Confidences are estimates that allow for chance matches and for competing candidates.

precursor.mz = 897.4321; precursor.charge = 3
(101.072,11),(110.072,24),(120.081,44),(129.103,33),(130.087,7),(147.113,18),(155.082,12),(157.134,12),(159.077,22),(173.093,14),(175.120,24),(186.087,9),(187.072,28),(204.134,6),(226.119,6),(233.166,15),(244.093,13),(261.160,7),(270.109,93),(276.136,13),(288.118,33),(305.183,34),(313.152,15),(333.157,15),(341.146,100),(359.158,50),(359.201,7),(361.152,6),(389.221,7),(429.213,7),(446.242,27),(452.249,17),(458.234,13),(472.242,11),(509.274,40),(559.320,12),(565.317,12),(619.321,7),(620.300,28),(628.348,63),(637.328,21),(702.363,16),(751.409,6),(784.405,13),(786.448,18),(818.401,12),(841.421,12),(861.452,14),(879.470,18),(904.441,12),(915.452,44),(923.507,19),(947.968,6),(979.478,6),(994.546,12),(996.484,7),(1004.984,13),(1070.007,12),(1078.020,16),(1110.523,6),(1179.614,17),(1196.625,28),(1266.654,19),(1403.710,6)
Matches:
1) DATAIFNGGVYNHSNAAHNLLSTM[Oxidation]R [high, 90%]
Modifications: oxidation on M24; Formula: C114H176N36O38S; Mass error: +2.9 ppm; Intensity explained: 43%; Cleavages seen: 6 of 24; Protein match: Acyl-CoA desaturase (NCU05259, Q7S8C6); Organism: Neurospora crassa
What each peak is:
b4-H2O+ 341.15
b3-H2O+ 270.11
b4+ 359.16
immonium F 120.08
b3+ 288.12
b2+ 187.07
AIFN internal 446.24
immonium H 110.07
y1+ 175.12
a2+ 159.08
y8-CH4SO+ 923.51
y12-CH4SO+ 1266.65
y7-CH4SO+ 786.45
y5-CH4SO+ 559.32
y9-CH4SO+ 994.55
b5+ 472.24
y18++ 979.48

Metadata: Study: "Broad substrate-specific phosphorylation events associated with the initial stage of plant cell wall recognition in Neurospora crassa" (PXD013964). Sample organism: Neurospora crassa. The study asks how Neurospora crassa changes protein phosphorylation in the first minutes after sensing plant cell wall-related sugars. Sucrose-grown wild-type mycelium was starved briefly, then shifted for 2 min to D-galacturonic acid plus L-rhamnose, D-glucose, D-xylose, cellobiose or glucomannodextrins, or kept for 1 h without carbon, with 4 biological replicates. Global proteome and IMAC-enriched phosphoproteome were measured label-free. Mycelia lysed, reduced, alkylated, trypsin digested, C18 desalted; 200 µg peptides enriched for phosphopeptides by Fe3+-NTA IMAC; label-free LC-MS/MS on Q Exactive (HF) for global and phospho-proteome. Sample details: strain: FGSC 2489; genotype: wild type; medium: Vogel's salts, pre-grown on 2% sucrose; treatment: D-galacturonic acid + L-rhamnose; dose: 1 mM each; time: 2 minute. Digest: trypsin.